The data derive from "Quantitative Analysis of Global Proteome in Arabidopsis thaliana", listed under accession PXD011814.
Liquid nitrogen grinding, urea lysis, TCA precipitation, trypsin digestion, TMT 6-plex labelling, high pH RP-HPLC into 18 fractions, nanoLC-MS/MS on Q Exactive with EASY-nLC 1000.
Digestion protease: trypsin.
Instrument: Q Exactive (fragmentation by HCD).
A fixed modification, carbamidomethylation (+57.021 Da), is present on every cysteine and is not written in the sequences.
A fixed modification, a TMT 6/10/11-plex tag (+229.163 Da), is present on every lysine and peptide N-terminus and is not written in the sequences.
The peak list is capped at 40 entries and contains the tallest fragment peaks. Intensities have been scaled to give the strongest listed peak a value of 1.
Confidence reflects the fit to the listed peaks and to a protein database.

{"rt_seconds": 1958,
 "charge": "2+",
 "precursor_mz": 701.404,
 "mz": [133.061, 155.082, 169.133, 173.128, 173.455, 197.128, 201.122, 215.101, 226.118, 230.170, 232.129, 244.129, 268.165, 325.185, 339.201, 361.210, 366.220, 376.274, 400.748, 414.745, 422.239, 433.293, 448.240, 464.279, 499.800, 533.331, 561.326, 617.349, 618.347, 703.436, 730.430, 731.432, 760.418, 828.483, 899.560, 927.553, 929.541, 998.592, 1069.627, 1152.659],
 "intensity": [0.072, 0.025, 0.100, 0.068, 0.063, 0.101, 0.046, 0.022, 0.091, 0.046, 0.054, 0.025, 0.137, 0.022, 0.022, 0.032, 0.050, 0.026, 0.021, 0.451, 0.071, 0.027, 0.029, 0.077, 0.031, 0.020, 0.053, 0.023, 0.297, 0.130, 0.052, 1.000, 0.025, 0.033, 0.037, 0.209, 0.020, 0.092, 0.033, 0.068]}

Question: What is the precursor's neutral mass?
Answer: The value is 1400.793 Da, the product of (m/z − 1.00728) and 2.

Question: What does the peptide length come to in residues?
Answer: Number of residues: 12.

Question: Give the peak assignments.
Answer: y1 = 133.061, y2 = 232.129, b1 = 361.210, b2 = 448.240, b3 = 561.326, b4 = 618.347, b5 = 731.432, b6 = 828.483, b7 = 927.553, b8 = 998.592, b9 = 1069.627, y2-NH3 = 215.101, b10-H2O = 1152.659, a3 = 533.331, a5 = 703.436, a7 = 899.560, internal PV-CO = 169.133, internal SL-CO = 173.128, internal PV = 197.128, internal SL = 201.122, internal AAT-H2O = 226.118, internal AAT = 244.129, internal GLP = 268.165, internal PVAA = 339.201, intact tag = 230.170

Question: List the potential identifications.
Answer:
1) MSLGLPVAATVN [0.99]

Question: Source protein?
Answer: Large ribosomal subunit protein uL14x/uL14z/uL14y (RPL23A, P49690), residues 16 to 27 (other genes whose proteins hold it: 2).